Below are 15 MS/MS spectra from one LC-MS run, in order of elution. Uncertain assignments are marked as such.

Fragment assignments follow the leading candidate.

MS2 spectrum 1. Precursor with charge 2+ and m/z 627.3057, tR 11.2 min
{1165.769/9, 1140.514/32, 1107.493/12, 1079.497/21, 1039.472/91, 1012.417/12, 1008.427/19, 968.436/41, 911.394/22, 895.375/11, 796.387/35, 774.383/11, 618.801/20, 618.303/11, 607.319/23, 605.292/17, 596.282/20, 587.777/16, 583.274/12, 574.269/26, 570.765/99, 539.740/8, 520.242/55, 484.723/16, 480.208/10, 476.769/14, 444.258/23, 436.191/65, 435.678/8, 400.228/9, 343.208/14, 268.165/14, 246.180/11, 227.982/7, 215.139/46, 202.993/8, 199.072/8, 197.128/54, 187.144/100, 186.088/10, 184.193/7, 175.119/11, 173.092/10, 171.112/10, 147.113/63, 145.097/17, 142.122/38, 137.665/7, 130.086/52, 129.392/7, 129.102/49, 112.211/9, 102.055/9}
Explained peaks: 187.14 a2, 570.77 y12^2, 1039.47 y11, 147.11 y1, 520.24 y11^2, 197.13 b2-H2O, 130.09 y1-NH3, 129.10 y1-H2O, 215.14 b2, 968.44 y10, 1140.51 y12, 618.80 precursor-NH3^2, 1008.43 b11, 145.10 int(TA-CO), 484.72 y10^2, 268.17 b3-H2O, 1107.49 b12, 618.30 precursor-H2O^2, 246.18 y2, 186.09 int(GQ), 480.21 b5, 173.09 int(TA)
Rank 1: ITAGDGQQTGGVK with a sodium ion in place of a proton (+21.982 Da); the site is not settled
Confidence: 0.90
Close rivals: -

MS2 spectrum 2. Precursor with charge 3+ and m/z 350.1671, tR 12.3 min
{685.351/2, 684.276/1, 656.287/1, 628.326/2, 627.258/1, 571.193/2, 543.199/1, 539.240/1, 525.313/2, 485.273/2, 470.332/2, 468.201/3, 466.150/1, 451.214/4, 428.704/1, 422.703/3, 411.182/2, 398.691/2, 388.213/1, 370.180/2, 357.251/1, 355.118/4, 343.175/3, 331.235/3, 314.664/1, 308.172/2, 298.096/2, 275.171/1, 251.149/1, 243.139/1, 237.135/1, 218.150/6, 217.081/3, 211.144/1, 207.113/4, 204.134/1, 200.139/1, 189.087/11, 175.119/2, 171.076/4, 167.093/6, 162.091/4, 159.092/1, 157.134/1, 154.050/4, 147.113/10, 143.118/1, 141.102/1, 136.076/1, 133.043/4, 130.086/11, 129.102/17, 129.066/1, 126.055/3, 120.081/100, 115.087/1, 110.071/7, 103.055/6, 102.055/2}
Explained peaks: 120.08 imm. F, 129.10 y1-H2O, 130.09 y1-NH3, 189.09 int(SE-CO), 147.11 y1, 110.07 imm. H, 218.15 y2, 451.21 y7^2, 207.11 a2, 133.04 imm. C(cam), 355.12 int(C(cam)H(cam)), 217.08 int(SE), 331.24 y3, 468.20 int(C(cam)H(cam)L), 343.18 y5^2, 102.06 imm. E, 685.35 y5, 571.19 int(SEC(cam)H(cam)), 398.69 y6-H2O^2, 308.17 int(H(cam)L), 525.31 y4, 539.24 int(C(cam)H(cam)LA), 200.14 y2-H2O
Rank 1: FSEC(cam)H(cam)LAK
Confidence: 0.70
Close rivals: -

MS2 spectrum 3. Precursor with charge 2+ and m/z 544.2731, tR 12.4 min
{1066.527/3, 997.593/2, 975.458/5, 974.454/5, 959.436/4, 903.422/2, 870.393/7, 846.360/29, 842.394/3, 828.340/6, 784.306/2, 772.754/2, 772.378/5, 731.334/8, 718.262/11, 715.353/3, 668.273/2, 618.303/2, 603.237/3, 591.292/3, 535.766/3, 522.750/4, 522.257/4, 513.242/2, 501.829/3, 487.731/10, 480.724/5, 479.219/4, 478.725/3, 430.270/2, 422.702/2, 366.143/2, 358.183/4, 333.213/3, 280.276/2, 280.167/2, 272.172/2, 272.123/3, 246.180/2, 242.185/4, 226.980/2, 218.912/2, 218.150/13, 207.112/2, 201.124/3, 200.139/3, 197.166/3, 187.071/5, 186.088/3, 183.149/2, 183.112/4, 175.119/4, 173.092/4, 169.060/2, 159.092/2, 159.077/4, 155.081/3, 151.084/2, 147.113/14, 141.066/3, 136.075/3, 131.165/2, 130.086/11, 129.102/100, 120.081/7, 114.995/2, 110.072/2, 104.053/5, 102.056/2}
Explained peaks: 129.10 y1-H2O, 846.36 y7, 147.11 y1, 218.15 y2, 130.09 y1-NH3, 487.73 y8^2, 731.33 y6, 870.39 b7, 120.08 imm. F, 975.46 y8 iso1, 974.45 y8, 242.19 b2, 479.22 y8-NH3^2, 200.14 y2-H2O, 201.12 y2-NH3, 478.73 y8-H2O^2
Rank 1: LKDFNTEAK and a sodium ion in place of a proton (+21.982 Da), position not fixed by the fragments
Confidence: 0.90
Close rivals: -

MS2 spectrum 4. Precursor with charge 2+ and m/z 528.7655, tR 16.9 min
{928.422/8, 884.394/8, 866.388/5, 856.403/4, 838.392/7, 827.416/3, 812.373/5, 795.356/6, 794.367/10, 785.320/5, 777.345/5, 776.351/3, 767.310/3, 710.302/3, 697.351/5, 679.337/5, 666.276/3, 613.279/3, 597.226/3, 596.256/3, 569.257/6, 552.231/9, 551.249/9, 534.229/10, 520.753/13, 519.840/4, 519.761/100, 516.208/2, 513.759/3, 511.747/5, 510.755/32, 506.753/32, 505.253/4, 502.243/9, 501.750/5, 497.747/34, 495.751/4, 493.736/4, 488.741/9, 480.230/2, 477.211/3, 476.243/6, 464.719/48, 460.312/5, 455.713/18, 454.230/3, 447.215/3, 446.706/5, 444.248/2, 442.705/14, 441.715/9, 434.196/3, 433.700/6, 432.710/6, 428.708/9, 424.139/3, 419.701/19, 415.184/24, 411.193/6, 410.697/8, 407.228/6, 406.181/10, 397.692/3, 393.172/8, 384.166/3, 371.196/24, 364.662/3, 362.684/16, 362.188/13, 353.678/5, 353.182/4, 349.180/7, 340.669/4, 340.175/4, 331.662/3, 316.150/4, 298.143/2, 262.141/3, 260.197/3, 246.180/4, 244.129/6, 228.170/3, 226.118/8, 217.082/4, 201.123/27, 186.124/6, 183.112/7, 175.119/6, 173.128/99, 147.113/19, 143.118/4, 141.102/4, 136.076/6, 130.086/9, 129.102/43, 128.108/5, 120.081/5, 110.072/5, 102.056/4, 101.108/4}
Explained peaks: 519.76 precursor-H2O^2, 173.13 a2, 129.10 y1-H2O, 201.12 b2, 371.20 y6^2, 419.70 y7-H2O^2, 147.11 y1, 455.71 b8^2, 362.68 y6-NH3^2, 362.19 y6-H2O^2, 406.18 b7^2, 130.09 y1-NH3, 428.71 y7^2, 183.11 b2-H2O, 838.39 y7-H2O, 244.13 int(DK), 476.24 y8-H2O^2, 460.31 y4, 446.71 b8-H2O^2, 856.40 y7, 101.11 imm. K, 246.18 y2, 316.15 b3, 710.30 b6, 228.17 y2-H2O, 596.26 y5-NH3, 298.14 b3-H2O, 444.25 b4
Rank 1: SIDKDLTVK, carrying a calcium ion in place of two protons (+37.947 Da) at an undetermined site
Confidence: 0.90
Close rivals: -

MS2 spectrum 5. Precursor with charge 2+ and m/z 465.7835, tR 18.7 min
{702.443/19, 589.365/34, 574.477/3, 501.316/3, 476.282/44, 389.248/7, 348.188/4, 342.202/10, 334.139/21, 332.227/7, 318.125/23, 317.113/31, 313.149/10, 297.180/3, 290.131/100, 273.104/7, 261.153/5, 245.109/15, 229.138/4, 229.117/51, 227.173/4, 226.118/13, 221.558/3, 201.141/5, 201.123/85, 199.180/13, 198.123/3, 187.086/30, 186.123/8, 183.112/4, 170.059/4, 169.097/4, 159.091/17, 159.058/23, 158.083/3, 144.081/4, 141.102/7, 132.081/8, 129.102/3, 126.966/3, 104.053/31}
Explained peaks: 201.12 a2, 229.12 b2, 476.28 y4, 589.37 y5, 702.44 y6, 342.20 b3, 332.23 y2, 389.25 y3, 129.10 y1-H2O
Rank 1: DLLLSGK(cam)K
Confidence: 0.65
Close rivals: DLLLSGKK(cam), probability 0.10
The peaks do not settle the modification site.

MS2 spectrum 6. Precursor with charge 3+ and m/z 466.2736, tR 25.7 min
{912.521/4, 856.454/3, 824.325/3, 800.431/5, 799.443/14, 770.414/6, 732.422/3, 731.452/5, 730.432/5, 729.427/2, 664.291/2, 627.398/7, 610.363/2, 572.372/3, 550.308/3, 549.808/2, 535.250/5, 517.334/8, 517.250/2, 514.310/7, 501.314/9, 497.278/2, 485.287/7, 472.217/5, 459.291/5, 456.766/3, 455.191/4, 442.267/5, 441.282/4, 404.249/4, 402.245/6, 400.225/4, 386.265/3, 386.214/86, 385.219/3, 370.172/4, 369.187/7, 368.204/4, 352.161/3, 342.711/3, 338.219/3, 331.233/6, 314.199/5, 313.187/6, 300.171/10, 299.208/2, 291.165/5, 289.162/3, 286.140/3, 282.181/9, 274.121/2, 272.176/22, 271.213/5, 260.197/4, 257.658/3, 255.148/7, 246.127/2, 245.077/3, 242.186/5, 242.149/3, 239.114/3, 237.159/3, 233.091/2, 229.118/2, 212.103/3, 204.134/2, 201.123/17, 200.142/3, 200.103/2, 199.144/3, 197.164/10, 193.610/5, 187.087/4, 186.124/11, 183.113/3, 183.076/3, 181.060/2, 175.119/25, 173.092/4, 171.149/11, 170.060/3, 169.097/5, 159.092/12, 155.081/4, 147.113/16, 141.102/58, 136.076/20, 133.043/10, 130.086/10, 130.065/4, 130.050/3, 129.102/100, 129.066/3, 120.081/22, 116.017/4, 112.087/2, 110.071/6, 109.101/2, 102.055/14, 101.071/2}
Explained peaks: 386.21 y3, 141.10 b2-H2O^2, 175.12 y1, 799.44 y7, 159.09 imm. W, 282.18 b2-NH3, 485.29 b3, 627.40 y5, 514.31 y4, 369.19 y3-NH3, 770.41 b6, 193.61 y3^2, 314.20 y5^2, 472.22 int(WIGD), 271.21 a2, 368.20 y3-H2O, 912.52 y8, 400.23 y7^2, 286.14 int(IGD), 456.77 y8^2, 289.16 y2, 257.66 y4^2, 550.31 y9^2 iso1, 549.81 y9^2, 299.21 b2, 112.09 imm. R-NH3, 497.28 y4-NH3, 610.36 y5-NH3
Rank 1: K(cam)IWIGDLKPNR
Confidence: 0.75
Close rivals: (cam)-KIWIGDLKPNR, probability 0.10
The peaks do not settle the modification site.

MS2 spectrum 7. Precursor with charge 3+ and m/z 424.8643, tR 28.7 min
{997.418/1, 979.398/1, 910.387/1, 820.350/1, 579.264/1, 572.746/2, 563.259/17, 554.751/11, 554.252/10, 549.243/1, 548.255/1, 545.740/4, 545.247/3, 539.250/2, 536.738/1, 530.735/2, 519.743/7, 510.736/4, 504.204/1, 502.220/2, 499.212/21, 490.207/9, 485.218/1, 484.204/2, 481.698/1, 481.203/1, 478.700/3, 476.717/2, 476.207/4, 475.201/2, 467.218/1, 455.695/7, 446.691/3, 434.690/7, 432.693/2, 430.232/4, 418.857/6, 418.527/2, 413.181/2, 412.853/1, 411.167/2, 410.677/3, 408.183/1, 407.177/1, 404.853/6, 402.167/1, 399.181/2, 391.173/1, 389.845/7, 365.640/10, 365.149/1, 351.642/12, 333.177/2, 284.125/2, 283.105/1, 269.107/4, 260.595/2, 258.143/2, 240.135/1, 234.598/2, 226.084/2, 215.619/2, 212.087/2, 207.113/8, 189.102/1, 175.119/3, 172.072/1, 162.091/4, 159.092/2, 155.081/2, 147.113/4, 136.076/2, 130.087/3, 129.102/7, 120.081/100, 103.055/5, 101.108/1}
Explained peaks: 120.08 imm. F, 563.26 y10^2, 554.75 y10-NH3^2, 554.25 y10-H2O^2, 207.11 a2, 129.10 y1-H2O, 519.74 y9^2, 418.86 precursor-H2O^3, 430.23 y4, 147.11 y1, 510.74 y9-H2O^2, 130.09 y1-NH3, 410.68 y7-H2O^2, 411.17 y7-NH3^2, 333.18 y3, 155.08 int(PG), 284.13 int(PGE), 258.14 y2-H2O, 215.62 y4^2, 467.22 y8-H2O^2, 820.35 y7-H2O, 101.11 imm. K
Rank 1: FSSLQELPGEK plus a calcium ion in place of two protons (+37.947 Da), site not determined
Confidence: 0.90
Close rivals: -

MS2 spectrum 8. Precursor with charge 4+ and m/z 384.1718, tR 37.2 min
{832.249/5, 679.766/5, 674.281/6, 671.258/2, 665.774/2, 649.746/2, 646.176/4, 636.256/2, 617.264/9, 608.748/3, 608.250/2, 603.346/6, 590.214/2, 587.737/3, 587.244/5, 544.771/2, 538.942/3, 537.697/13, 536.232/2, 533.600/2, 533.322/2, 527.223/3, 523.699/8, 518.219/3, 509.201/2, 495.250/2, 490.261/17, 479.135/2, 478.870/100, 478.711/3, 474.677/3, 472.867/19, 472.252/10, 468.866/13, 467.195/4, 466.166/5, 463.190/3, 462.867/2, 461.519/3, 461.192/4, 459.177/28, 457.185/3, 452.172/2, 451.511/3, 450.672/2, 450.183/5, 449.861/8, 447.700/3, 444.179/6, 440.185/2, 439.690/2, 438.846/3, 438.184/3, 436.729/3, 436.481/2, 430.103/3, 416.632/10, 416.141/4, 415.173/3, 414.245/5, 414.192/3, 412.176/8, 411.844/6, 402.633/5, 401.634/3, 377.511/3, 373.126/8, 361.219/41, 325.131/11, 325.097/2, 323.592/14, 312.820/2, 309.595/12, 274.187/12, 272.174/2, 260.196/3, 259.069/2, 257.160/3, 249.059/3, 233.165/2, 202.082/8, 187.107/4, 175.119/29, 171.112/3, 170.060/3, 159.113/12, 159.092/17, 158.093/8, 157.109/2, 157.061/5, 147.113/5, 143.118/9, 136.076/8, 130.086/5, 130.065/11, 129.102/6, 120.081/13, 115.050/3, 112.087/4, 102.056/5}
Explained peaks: 361.22 y3, 175.12 y1, 490.26 y4, 159.09 imm. W, 274.19 y2, 159.11 a2, 472.25 y4-H2O, 617.26 y9^2, 158.09 y1-NH3, 136.08 imm. Y, 674.28 y10^2, 603.35 y5, 102.06 imm. E, 112.09 imm. R-NH3, 187.11 b2, 527.22 y8-NH3^2, 478.71 y7^2, 608.75 y9-NH3^2, 257.16 y2-NH3, 665.77 y10-NH3^2, 157.11 y1-H2O
Rank 1: VSNYNEWIESVR with a calcium ion in place of two protons (+37.947 Da); the site is not settled
Confidence: 0.90
Close rivals: -

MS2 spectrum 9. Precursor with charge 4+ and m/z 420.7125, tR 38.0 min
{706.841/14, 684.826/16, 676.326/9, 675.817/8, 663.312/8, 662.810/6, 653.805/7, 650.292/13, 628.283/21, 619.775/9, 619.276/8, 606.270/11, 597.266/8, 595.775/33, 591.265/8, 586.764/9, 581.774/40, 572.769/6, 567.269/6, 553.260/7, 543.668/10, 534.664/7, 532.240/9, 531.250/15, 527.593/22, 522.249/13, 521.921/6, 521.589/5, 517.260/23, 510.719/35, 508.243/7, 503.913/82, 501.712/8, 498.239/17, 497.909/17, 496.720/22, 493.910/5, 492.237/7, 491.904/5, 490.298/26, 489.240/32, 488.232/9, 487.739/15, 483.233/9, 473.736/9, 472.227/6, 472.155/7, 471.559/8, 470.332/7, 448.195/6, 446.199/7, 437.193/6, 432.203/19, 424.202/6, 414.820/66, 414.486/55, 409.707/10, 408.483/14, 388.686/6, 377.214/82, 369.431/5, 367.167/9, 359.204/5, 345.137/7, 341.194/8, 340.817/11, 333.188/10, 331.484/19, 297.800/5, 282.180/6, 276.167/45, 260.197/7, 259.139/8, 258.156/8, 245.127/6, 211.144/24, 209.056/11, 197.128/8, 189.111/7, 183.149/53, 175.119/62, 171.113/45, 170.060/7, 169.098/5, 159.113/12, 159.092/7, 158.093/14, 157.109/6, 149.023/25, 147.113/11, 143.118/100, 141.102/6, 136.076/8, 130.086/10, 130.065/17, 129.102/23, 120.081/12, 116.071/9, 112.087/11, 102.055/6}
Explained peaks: 143.12 a2, 377.21 y3, 175.12 y1, 276.17 y2, 171.11 b2, 490.30 y4, 706.84 y12^2, 158.09 y1-NH3, 650.29 y11^2, 606.27 y10-NH3^2, 112.09 imm. R-NH3, 619.28 b6, 258.16 y2-H2O, 259.14 y2-NH3, 189.11 y3^2, 102.06 imm. E, 282.18 int(APL), 157.11 y1-H2O, 359.20 y3-H2O
Rank 1: VAPLAENLQSELTTR with a calcium ion in place of two protons (+37.947 Da); the site is not settled
Confidence: 0.90
Close rivals: -

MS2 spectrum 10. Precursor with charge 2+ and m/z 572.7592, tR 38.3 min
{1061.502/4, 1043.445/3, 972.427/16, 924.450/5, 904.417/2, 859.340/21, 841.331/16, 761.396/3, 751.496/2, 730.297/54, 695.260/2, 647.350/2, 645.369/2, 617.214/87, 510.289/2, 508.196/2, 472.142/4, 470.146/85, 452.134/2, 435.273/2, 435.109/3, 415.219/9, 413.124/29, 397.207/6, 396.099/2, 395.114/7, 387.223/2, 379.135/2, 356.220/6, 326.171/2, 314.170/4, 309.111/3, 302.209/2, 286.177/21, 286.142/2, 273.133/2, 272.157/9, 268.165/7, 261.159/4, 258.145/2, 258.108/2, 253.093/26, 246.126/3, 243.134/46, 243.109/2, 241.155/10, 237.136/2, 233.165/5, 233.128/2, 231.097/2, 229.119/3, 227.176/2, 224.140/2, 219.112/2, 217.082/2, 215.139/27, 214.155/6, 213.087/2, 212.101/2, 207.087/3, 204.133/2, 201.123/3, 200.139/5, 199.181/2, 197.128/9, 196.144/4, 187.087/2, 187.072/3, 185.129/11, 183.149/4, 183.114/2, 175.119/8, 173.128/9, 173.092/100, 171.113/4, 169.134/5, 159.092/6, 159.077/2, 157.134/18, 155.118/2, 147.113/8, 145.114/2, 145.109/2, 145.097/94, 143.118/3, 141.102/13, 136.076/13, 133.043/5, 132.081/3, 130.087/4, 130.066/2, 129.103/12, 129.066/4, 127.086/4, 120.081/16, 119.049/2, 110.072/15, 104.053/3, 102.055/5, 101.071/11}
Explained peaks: 173.09 b2, 145.10 a2, 617.21 y5, 470.15 y4, 730.30 y6, 243.13 int(LE), 413.12 y3, 215.14 int(LE-CO), 253.09 y2, 286.18 b3, 859.34 y7, 157.13 int(AL-CO), 972.43 y8, 120.08 imm. F, 841.33 y7-H2O, 110.07 imm. H, 185.13 int(AL), 415.22 b4, 268.17 b3-H2O, 395.11 y3-H2O, 356.22 int(LEL), 397.21 b4-H2O, 102.06 imm. E, 133.04 imm. C(cam), 233.17 int(LF-CO), 314.17 int(ALE), 261.16 int(LF), 309.11 y5^2, 452.13 y4-H2O, 387.22 a4, 510.29 b5-H2O
Rank 1: TALELFGC(cam)D(-h2o)H
Confidence: 0.90
Close rivals: -

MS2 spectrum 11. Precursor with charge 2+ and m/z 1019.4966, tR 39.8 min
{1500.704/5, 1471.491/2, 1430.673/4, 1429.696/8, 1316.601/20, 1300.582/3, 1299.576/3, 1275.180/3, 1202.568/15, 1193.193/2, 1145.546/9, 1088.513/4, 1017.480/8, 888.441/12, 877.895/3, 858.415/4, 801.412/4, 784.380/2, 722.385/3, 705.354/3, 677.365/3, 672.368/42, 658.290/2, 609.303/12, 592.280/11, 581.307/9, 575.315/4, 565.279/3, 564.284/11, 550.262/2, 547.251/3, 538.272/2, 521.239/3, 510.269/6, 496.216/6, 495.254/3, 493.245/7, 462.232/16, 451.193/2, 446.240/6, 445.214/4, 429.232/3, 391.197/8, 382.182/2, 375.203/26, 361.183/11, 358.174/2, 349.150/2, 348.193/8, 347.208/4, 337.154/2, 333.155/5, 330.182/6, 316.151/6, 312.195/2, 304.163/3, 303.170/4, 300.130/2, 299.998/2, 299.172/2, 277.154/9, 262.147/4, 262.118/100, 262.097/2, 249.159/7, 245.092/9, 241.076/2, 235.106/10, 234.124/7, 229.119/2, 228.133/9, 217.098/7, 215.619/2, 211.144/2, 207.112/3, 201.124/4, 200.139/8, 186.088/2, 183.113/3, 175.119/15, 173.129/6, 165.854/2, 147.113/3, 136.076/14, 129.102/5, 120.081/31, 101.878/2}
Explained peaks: 262.12 b2, 672.37 y6, 120.08 imm. F, 375.20 b3, 1316.60 y13, 462.23 y4, 175.12 y1, 1202.57 y12, 136.08 imm. Y, 888.44 y8, 609.30 b5, 592.28 b5-NH3, 361.18 y3, 235.11 int(YA), 228.13 int(NI), 581.31 a5, 1145.55 y11, 277.15 int(IY), 245.09 b2-NH3, 1429.70 y14, 391.20 int(NIY), 348.19 int(IYA), 1017.48 y9, 200.14 int(NI-CO), 249.16 int(IY-CO), 234.12 a2, 510.27 a4, 575.32 y5, 801.41 y7, 1088.51 y10, 347.21 a3, 207.11 int(YA-CO), 722.39 b6, 521.24 b4-NH3, 705.35 b6-NH3, 1300.58 y13-NH3 iso1, 304.16 y2, 1299.58 y13-NH3, 300.13 int(NGGA), 211.14 int(PL), 538.27 b4, 784.38 y7-NH3, 299.17 int(AIN), 358.17 b3-NH3, 186.09 int(GGA)
Rank 1: FNIYAINGGAESEPLTGER
Confidence: 0.75
Close rivals: -

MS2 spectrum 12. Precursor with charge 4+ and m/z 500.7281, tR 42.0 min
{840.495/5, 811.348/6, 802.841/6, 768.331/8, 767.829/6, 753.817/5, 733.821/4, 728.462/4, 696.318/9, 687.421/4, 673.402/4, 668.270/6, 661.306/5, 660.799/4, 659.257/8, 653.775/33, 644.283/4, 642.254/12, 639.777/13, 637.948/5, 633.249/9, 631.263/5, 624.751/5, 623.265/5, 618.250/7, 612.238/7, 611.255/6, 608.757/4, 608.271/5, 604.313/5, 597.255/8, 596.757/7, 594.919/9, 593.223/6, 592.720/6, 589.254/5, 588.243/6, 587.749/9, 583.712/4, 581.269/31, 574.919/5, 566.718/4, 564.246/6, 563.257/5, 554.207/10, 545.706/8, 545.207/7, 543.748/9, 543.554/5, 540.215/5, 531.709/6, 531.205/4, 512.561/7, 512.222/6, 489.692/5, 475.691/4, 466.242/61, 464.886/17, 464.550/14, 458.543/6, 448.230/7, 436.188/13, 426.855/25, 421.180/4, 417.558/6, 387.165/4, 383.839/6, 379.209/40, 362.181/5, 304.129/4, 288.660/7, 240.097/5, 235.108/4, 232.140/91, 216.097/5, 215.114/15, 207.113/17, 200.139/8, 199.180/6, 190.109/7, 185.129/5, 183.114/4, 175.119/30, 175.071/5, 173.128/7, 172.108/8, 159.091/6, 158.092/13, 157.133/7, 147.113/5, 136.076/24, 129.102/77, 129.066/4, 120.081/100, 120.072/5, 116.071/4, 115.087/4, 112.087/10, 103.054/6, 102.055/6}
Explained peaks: 120.08 imm. F, 232.14 y2, 466.24 y4, 379.21 y3, 653.78 b10^2, 581.27 y5, 175.12 y1, 136.08 imm. Y, 207.11 int(SF-CO), 215.11 y2-NH3, 158.09 y1-NH3, 642.25 y10^2, 112.09 imm. R-NH3, 633.25 y10-H2O^2, 768.33 b12^2 iso1, 200.14 b2, 448.23 y4-H2O, 190.11 y3^2, 767.83 b12^2, 802.84 b13-NH3^2, 564.25 y5-NH3, 811.35 b13^2, 102.06 imm. E, 593.22 y9^2 iso1, 592.72 y9^2, 362.18 y3-NH3, 604.31 b5, 563.26 y5-H2O, 183.11 b2-NH3, 583.71 y9-H2O^2, 235.11 int(SF)
Rank 1: AKEQFLVYC(cam)EIDSFGR with a calcium ion in place of two protons (+37.947 Da); the site is not settled
Confidence: 0.90
Close rivals: -

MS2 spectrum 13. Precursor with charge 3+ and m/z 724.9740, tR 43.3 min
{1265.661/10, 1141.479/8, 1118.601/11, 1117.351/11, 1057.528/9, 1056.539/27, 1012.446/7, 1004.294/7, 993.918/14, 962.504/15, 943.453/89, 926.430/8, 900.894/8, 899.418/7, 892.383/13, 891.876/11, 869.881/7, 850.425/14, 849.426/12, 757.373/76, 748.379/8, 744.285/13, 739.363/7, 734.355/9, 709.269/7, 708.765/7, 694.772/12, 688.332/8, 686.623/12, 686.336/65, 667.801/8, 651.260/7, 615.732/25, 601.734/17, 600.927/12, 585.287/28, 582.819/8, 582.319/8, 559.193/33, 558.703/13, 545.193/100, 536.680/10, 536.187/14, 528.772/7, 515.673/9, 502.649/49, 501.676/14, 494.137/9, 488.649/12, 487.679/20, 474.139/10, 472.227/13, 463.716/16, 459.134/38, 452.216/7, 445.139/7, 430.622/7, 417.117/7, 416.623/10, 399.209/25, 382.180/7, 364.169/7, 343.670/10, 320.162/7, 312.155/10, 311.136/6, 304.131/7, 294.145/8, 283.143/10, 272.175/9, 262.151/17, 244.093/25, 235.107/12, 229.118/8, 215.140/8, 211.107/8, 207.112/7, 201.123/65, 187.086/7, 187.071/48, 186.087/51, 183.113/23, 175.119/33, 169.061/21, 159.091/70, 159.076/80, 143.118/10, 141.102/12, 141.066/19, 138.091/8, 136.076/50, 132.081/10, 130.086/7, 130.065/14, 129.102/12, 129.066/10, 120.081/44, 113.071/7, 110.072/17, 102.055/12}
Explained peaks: 943.45 y7, 159.08 a2, 757.37 y6, 159.09 imm. W, 686.34 y5, 136.08 imm. Y, 187.07 b2, 175.12 y1, 585.29 y4, 1056.54 y8, 244.09 b3, 399.21 y3, 169.06 b2-H2O, 262.15 y2, 110.07 imm. H, 463.72 y7-NH3^2, 993.92 y17^2, 892.38 y15-NH3^2, 472.23 y7^2, 102.06 imm. E, 891.88 y15-H2O^2, 343.67 y5^2, 129.07 int(AG), 900.89 y15^2, 926.43 y7-NH3, 528.77 y8^2, 1004.29 b10, 739.36 y6-H2O, 382.18 y3-NH3
Rank 1: DAGESGYDNGIIWATWHSR plus a calcium ion in place of two protons (+37.947 Da), site not determined
Confidence: 0.90
Close rivals: -

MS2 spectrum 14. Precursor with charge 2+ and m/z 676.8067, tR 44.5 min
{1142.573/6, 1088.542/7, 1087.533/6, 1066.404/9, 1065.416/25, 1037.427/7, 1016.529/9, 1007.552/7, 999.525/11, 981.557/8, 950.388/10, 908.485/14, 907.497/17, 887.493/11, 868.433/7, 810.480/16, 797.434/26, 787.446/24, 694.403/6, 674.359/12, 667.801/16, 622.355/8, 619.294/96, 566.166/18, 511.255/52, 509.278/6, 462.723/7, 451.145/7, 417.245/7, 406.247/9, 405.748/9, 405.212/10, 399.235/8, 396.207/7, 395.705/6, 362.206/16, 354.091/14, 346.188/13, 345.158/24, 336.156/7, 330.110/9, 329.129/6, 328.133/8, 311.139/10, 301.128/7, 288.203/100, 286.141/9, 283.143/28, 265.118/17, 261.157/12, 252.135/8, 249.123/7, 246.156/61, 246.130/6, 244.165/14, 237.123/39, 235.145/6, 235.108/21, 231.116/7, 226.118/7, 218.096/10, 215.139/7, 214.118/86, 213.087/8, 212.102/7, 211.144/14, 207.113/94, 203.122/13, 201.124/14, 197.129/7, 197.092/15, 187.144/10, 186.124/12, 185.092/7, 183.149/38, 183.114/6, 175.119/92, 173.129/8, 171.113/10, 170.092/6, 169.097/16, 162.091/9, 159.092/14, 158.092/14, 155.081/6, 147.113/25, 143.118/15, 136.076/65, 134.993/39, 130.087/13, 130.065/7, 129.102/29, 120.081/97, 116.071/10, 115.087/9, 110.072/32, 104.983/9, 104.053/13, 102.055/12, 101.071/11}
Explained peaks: 288.20 y2, 175.12 y1, 1065.42 b9, 787.45 y6, 566.17 b5, 667.80 precursor-H2O^2, 354.09 b3, 158.09 y1-NH3, 159.09 imm. W, 674.36 y5, 102.06 imm. E, 999.53 y8, 399.24 y3-H2O, 451.15 b4, 417.25 y3
Rank 1: DSEPDLWAELR and a sodium ion in place of a proton (+21.982 Da), position not fixed by the fragments
Confidence: 0.90
Close rivals: -

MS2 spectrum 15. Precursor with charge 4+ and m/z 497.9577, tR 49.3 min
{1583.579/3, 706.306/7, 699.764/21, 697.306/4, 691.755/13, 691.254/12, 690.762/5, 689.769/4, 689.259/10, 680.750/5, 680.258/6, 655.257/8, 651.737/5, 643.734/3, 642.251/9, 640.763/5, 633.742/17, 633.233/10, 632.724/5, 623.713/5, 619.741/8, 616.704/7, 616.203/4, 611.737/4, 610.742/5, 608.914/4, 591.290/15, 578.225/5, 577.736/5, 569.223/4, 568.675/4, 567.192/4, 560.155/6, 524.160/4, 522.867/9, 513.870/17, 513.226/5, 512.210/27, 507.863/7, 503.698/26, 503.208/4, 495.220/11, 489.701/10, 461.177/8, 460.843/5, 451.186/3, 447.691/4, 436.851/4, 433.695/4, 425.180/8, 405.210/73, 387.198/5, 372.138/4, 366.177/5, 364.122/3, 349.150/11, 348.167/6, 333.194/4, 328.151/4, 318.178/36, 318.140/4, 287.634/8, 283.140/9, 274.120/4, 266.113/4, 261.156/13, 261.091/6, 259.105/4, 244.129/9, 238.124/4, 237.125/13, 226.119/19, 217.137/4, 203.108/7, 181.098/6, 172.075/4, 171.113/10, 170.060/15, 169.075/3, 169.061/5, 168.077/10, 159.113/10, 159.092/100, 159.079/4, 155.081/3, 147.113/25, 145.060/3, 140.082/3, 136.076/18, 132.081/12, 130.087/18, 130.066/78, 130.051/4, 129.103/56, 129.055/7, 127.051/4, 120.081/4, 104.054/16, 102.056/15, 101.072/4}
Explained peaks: 159.09 imm. W, 405.21 y4, 129.10 y1-H2O, 318.18 y3, 147.11 y1, 130.09 y1-NH3, 104.05 imm. M, 591.29 y5, 102.06 imm. E, 261.16 y2, 495.22 b5-H2O, 168.08 b2-H2O, 689.26 y11^2, 283.14 b3, 244.13 y2-NH3, 287.63 y5-NH3^2, 203.11 y4^2, 706.31 y6, 680.26 y11-H2O^2, 632.72 y10^2, 680.75 y11-NH3^2, 169.06 b2-NH3, 623.71 y10-H2O^2, 387.20 y4-H2O, 366.18 b4-H2O, 513.23 b5, 266.11 b3-NH3, 328.15 int(PTE), 259.11 int(SGN), 101.07 a1
Rank 1: QGPTEVLMEMEDWSGNK and a potassium ion in place of a proton (+37.956 Da), position not fixed by the fragments
Confidence: 0.90
Close rivals: -

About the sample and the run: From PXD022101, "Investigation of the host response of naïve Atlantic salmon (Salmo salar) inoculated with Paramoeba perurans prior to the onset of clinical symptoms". The biological source of the sample is Salmo salar. Sample conditions: material: blood serum. Cleavage enzyme: trypsin. MS instrument: Q Exactive | fragmentation: HCD.